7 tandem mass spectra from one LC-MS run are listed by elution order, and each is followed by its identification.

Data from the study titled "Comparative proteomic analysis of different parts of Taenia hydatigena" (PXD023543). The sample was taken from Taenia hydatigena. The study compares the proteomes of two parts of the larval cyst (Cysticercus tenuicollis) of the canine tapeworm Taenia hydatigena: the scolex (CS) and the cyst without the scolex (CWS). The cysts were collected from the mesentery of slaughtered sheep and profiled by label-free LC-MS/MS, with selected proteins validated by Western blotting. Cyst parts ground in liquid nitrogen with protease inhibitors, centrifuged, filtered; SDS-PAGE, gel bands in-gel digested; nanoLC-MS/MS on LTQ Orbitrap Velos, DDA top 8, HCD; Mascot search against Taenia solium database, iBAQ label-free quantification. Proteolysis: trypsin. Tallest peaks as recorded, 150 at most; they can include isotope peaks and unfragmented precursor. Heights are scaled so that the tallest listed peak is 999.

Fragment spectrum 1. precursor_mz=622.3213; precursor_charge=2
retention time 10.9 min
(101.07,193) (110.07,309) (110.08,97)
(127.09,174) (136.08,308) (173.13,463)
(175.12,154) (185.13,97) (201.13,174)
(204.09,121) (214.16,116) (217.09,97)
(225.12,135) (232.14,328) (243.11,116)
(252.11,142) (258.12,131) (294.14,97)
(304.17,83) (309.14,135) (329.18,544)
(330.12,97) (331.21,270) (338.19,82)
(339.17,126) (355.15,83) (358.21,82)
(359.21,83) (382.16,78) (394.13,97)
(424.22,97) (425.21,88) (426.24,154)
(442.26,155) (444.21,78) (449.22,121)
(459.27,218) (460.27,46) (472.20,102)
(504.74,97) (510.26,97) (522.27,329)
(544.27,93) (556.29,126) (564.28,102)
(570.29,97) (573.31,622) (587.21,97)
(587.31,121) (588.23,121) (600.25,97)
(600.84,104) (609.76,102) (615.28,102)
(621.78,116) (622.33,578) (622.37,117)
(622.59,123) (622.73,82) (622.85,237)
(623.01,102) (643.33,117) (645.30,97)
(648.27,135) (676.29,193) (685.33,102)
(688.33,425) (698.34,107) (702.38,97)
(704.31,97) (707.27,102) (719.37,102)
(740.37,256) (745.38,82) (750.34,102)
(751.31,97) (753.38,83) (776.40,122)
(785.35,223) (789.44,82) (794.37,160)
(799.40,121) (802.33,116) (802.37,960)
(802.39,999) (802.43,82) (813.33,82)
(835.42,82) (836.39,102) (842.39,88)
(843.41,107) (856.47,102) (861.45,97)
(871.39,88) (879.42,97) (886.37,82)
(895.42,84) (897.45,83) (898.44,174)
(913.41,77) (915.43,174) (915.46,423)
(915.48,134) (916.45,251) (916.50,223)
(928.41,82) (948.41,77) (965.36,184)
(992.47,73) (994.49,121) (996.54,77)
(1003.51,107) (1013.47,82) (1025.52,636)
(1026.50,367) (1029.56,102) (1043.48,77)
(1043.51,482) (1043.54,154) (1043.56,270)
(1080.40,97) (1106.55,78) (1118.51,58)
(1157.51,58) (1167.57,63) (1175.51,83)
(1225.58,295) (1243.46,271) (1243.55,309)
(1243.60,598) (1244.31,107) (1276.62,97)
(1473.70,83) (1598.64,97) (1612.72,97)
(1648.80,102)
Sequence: SIQINDNQVGR
Confidence: 0.99
Molecular formula: C50H86N18O19
Explained intensity: 36%
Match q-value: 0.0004
Observed mass: 1242.628 Da
Residues whose order the peaks leave open: S1-I2
Interpreted peaks: y7 802.37 | y9-H2O 1025.52 | y5 573.31 | prec++ 622.33 | b3 329.18 | y9 1043.51 | a2 173.13 | y6 688.33 | y8 915.46 | y9-NH3 1026.50 | y9++ 522.27 | y2 232.14 | y3 331.21 | y7-NH3 785.35 | y4 459.27 | b2 201.13 | y8-NH3 898.44 | b4 442.26 | y1 175.12 | y5-NH3 556.29 | b9-H2O 994.49 | y10-NH3++ 570.29 | b8-H2O 895.42 | y8-H2O 897.45 | y4 M+1 460.27

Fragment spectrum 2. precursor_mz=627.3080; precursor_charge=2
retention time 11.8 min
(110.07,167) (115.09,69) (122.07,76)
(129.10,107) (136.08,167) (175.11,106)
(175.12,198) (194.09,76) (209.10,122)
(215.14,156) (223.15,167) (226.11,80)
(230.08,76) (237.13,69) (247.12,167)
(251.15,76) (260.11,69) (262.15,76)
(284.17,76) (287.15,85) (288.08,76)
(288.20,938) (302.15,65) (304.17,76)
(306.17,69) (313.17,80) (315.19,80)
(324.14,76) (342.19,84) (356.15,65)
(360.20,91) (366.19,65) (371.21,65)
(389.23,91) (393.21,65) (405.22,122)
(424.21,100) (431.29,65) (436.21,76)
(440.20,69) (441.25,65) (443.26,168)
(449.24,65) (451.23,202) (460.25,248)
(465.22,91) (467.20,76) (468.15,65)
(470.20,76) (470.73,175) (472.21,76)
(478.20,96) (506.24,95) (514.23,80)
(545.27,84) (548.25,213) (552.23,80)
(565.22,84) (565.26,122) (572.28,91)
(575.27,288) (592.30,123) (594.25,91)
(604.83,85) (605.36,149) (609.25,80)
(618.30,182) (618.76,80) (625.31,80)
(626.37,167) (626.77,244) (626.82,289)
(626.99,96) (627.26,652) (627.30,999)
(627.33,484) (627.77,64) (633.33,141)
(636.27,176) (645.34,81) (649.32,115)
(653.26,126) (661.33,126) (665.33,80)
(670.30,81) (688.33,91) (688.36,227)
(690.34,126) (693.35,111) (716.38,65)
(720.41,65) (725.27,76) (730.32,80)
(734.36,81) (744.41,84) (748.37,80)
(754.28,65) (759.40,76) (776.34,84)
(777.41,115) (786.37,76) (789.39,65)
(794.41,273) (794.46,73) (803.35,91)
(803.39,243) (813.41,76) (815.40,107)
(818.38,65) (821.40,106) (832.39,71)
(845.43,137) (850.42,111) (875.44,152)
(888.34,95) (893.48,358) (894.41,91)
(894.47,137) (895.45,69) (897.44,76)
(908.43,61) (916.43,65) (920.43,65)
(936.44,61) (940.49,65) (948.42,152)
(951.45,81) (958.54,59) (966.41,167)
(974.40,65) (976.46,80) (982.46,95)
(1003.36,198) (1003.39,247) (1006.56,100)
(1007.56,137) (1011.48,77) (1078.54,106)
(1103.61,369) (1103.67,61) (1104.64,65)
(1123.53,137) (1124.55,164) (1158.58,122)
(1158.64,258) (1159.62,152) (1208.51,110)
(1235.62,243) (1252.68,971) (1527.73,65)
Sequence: ELAHDLDGDLR
Confidence: 0.99
Molecular formula: C52H84N16O20
Explained intensity: 21%
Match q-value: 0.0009
Observed mass: 1252.601 Da
Residues whose order the peaks leave open: G8-D9
Interpreted peaks: y2 288.20 | y5 575.27 | y4 460.25 | y7 803.39 | y6 688.36 | b5-H2O 548.25 | b4 451.23 | y1 175.12 | prec-H2O++ 618.30 | y8++ 470.73 | imm H 110.07 | b9 966.41 | y10 1124.55 | a2 215.14 | b9-H2O 948.42 | b6-H2O 661.33 | y9++ 506.24 | b7-H2O 776.34 | y9 1011.48 | y7-NH3 786.37 | int. DGD 288.08

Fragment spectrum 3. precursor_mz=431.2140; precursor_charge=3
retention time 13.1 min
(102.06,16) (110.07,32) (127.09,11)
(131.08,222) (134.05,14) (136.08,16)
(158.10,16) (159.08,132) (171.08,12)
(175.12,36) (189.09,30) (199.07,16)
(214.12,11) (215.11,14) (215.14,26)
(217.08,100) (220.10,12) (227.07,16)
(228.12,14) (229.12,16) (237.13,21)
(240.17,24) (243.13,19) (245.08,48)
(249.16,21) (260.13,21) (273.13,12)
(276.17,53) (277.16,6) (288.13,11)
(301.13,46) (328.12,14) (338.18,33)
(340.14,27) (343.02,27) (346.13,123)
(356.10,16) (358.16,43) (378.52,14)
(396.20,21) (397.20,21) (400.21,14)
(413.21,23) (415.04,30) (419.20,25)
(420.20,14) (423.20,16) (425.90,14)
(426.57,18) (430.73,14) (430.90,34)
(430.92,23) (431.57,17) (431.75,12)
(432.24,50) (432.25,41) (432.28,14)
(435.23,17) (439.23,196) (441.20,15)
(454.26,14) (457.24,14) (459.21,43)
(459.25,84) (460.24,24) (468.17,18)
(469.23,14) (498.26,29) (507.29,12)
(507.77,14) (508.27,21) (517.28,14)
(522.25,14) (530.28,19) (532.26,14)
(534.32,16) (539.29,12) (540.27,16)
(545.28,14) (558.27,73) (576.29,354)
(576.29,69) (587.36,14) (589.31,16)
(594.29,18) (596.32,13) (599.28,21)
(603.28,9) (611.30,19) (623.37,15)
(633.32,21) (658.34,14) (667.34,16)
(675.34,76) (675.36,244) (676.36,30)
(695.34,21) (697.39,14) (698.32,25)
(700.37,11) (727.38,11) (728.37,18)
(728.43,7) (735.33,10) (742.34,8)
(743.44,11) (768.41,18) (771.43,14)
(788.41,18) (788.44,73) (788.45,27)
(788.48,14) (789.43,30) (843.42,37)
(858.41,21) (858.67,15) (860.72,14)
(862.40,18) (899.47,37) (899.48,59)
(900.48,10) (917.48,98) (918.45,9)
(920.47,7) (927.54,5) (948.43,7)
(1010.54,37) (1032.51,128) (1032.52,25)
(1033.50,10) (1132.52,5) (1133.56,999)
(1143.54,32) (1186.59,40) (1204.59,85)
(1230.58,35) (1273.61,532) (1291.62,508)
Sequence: SATDELVHYTR
Confidence: 0.99
Molecular formula: C55H86N16O20
Explained intensity: 57%
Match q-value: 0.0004
Observed mass: 1290.620 Da
Residues whose order the peaks leave open: none
Interpreted peaks: y9 1133.56 | prec 1291.62 | y5 675.36 | a2 131.08 | y3 439.23 | b2 159.08 | y8 1032.51 | int. TDE 346.13 | int. TD 217.08 | y7 917.48 | y10 1204.59 | y7++ 459.25 | y4-H2O 558.27 | y6 788.44 | y4 576.29 | y2 276.17 | int. DE 245.08 | int. TDEL 459.21 | int. DEL 358.16 | y10-H2O 1186.59 | y7-H2O 899.47 | y1 175.12 | y5++ 338.18 | imm H 110.07 | y5 M+1 676.36 | int. TD-CO 189.09 | int. VH 237.13 | int. EL 243.13 | y10-NH3++ 594.29 | int. TD-H2O 199.07 | int. DE-H2O 227.07 | y5-NH3 658.34 | y9+++ 378.52 | y7-H2O M+1 900.48

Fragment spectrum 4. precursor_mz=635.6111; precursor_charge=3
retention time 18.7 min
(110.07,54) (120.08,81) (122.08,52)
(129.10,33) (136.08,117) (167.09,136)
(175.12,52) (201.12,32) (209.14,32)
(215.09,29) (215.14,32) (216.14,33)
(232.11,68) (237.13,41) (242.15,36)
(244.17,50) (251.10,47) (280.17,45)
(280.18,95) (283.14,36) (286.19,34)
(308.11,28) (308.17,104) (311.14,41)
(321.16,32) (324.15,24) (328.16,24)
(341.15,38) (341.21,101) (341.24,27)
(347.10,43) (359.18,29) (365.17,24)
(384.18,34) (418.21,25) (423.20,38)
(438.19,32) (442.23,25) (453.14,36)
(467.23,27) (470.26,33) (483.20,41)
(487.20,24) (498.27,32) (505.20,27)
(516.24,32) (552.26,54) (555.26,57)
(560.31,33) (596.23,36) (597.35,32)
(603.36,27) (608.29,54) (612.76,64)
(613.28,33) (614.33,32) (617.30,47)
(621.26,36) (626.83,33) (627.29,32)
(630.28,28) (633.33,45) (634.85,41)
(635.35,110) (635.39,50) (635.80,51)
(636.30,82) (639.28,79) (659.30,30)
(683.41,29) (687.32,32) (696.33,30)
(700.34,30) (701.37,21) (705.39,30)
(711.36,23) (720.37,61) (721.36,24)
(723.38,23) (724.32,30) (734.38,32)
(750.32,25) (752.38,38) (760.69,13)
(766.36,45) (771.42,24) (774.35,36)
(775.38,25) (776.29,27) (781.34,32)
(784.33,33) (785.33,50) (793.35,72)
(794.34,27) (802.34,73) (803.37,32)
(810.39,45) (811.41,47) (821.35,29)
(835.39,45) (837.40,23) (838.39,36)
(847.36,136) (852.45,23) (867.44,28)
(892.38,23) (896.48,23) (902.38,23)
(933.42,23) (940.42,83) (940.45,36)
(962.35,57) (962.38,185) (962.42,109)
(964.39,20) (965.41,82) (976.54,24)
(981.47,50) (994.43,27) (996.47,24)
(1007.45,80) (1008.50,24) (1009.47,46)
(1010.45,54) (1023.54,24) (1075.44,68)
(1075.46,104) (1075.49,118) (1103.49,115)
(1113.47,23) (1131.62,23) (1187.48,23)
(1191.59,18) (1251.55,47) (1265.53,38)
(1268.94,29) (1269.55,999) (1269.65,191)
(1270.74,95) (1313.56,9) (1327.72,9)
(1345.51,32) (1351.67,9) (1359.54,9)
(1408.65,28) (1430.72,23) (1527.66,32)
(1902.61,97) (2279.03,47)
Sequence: HVSNNSYYFC[Carbamidomethyl]YEPPK
Confidence: 0.99
Molecular formula: C87H117N21O26S
Explained intensity: 19%
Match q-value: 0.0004
Observed mass: 1903.811 Da
Residues whose order the peaks leave open: H1-V2, S3-N5, P14-K15
Interpreted peaks: imm Y 136.08 | y8 1103.49 | y3 341.21 | y7 940.42 | b8 965.41 | imm F 120.08 | b6 639.28 | b7 802.34 | y6 793.35 | imm H 110.07 | b5 552.26 | y2 244.17 | b7-NH3 785.33 | y5 633.33 | b8++ 483.20 | b2 237.13 | b6-H2O++ 311.14 | a7 774.35 | int. C[Carbamidomethyl]YE 453.14 | b6-H2O 621.26 | b7-H2O 784.33 | y1-H2O 129.10 | y4 470.26 | a2 209.14

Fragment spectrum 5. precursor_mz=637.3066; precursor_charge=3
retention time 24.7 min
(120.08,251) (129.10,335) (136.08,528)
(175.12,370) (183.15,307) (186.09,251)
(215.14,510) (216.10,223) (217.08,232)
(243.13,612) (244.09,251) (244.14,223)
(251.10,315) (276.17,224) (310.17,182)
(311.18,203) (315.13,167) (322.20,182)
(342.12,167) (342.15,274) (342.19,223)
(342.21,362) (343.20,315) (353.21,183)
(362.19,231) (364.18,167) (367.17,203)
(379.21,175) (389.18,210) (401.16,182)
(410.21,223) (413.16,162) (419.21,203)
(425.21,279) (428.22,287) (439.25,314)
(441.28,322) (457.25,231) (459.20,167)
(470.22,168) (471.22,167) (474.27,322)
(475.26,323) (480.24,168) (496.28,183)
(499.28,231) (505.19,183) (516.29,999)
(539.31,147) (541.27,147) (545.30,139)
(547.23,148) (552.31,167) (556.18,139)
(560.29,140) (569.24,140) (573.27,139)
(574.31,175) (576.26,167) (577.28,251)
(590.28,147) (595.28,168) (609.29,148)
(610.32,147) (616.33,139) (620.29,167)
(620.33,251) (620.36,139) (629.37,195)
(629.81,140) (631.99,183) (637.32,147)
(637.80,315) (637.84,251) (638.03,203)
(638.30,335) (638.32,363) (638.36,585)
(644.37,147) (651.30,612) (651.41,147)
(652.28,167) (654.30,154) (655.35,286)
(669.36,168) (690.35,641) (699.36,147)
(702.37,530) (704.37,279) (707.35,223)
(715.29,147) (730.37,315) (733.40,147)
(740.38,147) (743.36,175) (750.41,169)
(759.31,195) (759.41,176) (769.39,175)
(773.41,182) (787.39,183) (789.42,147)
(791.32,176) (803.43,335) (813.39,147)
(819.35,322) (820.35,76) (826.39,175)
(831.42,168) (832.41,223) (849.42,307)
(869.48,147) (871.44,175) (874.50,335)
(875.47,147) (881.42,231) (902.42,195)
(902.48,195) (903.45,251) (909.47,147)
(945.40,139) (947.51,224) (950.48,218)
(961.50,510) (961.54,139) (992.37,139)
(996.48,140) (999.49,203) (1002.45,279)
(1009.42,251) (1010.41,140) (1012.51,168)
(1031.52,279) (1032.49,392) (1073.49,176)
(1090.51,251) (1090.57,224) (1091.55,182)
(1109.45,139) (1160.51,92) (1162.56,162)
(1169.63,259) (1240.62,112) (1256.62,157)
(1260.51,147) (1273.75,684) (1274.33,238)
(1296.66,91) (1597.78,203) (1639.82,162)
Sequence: LEVVPISYDNEPEDYK
Confidence: 0.90
Molecular formula: C86H128N18O31
Explained intensity: 13%
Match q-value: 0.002
Observed mass: 1908.898 Da
Residues whose order the peaks leave open: L1-E2, P5-I6, S7-Y8, D9-E11, P12-E13, Y15-K16
Interpreted peaks: b2 243.13 | y5 651.30 | imm Y 136.08 | a2 215.14 | b3 342.21 | y1-H2O 129.10 | b4 441.28 | y3 425.21 | y8 1009.42 | b2 M+1 244.14 | y2 310.17 | b6 651.41 | y8-NH3 992.37

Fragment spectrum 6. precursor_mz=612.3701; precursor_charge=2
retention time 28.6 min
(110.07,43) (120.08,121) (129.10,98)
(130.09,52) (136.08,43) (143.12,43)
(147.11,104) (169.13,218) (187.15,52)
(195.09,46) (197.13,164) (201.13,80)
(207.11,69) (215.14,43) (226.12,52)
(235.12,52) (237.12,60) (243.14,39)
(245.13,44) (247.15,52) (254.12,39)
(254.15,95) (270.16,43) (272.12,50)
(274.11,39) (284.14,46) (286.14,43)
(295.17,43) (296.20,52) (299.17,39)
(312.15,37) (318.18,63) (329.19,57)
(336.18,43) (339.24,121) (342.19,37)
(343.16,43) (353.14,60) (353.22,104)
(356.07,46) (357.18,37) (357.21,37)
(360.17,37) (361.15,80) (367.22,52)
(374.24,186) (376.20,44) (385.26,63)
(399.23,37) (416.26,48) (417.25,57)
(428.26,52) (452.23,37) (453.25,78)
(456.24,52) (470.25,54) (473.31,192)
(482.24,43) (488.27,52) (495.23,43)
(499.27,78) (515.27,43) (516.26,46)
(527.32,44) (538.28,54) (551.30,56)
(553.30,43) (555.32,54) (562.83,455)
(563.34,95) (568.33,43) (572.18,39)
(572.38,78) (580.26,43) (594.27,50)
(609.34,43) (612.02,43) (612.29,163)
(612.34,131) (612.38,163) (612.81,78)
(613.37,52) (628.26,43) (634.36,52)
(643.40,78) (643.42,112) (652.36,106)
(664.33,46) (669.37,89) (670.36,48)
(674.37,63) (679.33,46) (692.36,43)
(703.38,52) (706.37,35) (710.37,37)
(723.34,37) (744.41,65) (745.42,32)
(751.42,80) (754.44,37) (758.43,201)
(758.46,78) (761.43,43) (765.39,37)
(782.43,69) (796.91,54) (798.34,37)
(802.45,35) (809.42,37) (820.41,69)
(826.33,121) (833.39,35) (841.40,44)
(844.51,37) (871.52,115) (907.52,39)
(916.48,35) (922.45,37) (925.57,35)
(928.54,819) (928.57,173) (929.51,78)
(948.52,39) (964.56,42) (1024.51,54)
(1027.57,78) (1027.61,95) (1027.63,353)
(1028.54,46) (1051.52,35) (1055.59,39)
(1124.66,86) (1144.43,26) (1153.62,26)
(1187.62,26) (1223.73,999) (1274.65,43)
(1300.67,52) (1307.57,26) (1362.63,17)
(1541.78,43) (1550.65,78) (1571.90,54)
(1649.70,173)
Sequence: VPVGLDAVVGGIK
Confidence: 0.99
Molecular formula: C56H98N14O16
Explained intensity: 40%
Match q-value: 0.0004
Observed mass: 1222.726 Da
Residues whose order the peaks leave open: G11-I12
Interpreted peaks: prec 1223.73 | y10 928.54 | y12++ 562.83 | a2 169.13 | y8 758.43 | y5 473.31 | y4 374.24 | b2 197.13 | y9 871.52 | y7 643.42 | b7 652.36 | y1 147.11 | b4 353.22 | y1-H2O 129.10 | y11 1027.61 | y12 1124.66 | b8 751.42 | y6 572.38 | y1-NH3 130.09 | b3 296.20 | b7-H2O 634.36 | int. PVGLDA 553.30 | b10 907.52 | int. GLDA 357.18 | int. LDAV 399.23 | y4-NH3 357.21

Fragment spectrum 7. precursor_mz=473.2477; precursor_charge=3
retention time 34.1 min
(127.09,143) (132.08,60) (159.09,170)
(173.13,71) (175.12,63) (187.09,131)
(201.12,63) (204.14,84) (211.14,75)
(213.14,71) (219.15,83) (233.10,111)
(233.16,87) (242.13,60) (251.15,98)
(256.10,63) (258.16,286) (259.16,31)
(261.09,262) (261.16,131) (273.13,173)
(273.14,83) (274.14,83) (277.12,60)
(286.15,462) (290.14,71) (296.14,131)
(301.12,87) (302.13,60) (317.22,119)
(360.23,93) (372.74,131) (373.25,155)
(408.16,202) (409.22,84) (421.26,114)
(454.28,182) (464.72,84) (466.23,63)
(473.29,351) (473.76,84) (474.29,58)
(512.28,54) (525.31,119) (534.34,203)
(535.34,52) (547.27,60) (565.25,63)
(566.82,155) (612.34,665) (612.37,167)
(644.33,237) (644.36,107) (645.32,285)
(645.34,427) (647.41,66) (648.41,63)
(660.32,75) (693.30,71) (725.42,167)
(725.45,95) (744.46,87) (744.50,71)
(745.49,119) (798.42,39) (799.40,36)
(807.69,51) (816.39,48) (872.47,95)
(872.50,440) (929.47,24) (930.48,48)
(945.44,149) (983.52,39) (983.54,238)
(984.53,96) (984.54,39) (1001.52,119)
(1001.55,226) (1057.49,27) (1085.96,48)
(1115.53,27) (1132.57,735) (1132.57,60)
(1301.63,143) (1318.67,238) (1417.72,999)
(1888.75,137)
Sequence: VWMEFLSAHLGK
Confidence: 0.99
Molecular formula: C67H100N16O16S
Explained intensity: 39%
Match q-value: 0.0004
Observed mass: 1416.721 Da
Residues whose order the peaks leave open: L10-K12
Interpreted peaks: prec 1417.72 | y6 612.34 | b2 286.15 | y8 872.50 | a2 258.16 | y11 1318.67 | y9 1001.55 | int. MEF 408.16 | y4 454.28 | imm W 159.09 | y7 725.42 | y11-NH3 1301.63 | int. SAH 296.14 | y3 317.22 | y5 525.31 | y9-NH3 984.53 | int. LSAH 409.22 | b5 693.30 | y10 1132.57 | y9-H2O 983.52 | a2 M+1 259.16